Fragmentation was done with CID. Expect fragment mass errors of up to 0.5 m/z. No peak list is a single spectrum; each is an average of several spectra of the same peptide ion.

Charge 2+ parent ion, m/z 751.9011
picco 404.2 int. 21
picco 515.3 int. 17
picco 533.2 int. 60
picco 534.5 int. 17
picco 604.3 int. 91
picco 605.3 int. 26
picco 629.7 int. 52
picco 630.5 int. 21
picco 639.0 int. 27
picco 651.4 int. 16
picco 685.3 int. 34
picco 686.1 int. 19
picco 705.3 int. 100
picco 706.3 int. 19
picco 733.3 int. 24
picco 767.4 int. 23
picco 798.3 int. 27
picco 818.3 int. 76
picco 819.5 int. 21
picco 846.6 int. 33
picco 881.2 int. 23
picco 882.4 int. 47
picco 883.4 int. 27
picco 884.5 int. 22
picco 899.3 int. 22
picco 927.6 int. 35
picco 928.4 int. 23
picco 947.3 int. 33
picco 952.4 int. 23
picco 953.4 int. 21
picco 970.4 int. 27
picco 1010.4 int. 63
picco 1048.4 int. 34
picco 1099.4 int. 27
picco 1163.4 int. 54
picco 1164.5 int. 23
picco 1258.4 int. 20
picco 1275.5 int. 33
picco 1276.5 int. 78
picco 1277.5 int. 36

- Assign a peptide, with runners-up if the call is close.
    ILLDTELTAEQEK 0.99

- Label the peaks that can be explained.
  y3 at 404.2, y4 at 533.2, y5 at 604.3, y5 isotope at 605.3, y11^2+ at 639.0, b6 at 685.3, y6 at 705.3, y6 isotope at 706.3, b7 at 798.3, y7 at 818.3, b8 at 899.3, y8 at 947.3, b9-H2O at 952.4, b9 at 970.4, y9 at 1048.4, b10 at 1099.4, y10 at 1163.4, y10 isotope at 1164.5, y11-H2O at 1258.4, y11 at 1276.5, y11 isotope at 1277.5

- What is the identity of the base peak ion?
  What appears at m/z 705.3 is y6, namely the last 6 residues (TAEQEK), charge 1+.